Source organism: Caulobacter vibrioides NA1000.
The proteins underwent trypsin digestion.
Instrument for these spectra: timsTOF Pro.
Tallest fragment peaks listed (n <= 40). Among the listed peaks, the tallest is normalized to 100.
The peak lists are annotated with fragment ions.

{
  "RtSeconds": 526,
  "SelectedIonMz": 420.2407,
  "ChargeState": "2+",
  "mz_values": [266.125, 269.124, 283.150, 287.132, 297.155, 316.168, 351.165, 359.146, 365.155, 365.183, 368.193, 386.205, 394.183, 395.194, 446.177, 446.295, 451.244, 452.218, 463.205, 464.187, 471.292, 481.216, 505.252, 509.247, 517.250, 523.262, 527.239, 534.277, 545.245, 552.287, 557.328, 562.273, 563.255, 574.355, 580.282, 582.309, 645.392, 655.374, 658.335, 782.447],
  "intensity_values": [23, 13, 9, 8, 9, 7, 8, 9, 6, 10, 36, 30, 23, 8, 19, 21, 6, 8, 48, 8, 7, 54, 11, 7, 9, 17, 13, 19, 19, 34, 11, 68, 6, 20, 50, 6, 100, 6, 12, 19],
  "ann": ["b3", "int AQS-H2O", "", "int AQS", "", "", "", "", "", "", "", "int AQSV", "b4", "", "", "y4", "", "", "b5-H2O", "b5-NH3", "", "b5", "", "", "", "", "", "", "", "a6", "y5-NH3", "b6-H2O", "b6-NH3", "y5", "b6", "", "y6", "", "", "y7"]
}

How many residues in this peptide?
Number of residues: 8.

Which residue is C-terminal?
Lysine, K.

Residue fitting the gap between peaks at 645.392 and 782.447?
Between the peaks lies a gap of 137.055, matching histidine (H), for which the residue mass is 137.059.

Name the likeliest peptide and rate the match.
{"GHAQSVIK": 0.99}

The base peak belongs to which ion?
You are looking at y6 at m/z 645.392, which corresponds to the last 6 residues (AQSVIK), charge 1+.

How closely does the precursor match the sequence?
Using the theoretical m/z of 420.2403, one obtains an error of +0.9 ppm.